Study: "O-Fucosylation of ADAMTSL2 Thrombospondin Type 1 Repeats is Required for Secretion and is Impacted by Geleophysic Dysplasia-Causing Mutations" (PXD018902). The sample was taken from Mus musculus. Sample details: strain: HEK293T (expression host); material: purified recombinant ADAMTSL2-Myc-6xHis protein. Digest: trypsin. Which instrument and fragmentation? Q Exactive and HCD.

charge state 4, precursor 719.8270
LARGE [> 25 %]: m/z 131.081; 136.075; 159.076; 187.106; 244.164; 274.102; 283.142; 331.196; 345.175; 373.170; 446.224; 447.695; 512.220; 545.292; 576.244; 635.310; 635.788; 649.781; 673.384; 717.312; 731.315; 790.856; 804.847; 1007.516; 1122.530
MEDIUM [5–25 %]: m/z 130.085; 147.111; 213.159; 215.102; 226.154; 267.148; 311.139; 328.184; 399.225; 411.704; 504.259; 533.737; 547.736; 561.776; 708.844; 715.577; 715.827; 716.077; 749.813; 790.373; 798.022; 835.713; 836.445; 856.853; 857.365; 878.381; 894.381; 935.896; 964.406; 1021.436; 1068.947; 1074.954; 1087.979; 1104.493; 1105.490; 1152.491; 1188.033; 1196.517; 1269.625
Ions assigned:
  147.11 y1 +K
  244.16 y2 +P
  331.20 y3 +S
  446.22 y4 +D
  545.29 y5 +V
  673.38 y6 +K
  836.45 y7 +Y
  1007.52 y9 +GN
  504.26 y9++
  159.08 b2 +SA
  274.10 b3 +D
  373.17 b4 +V
  894.38 b9
  130.09 y1-NH3
  226.15 y2-H2O
  215.10 y4-NH3++
  131.08 a2
  345.18 a4
  715.58 parent-NH3++++
  213.16 internal-VL
  283.14 internal-FY-CO
  311.14 internal-FY
  328.18 internal-DVL
  399.23 internal-ADVL
  136.08 imm(Y)
  715.83 parent-NH3++++ isotope
  716.08 parent-NH3++++ 2nd isotope
Sequence: SADVLALADEAGFYFFNGNYKVDSPK, carrying a calcium ion in place of two protons (+37.947 Da) at an undetermined site
How sure: 0.40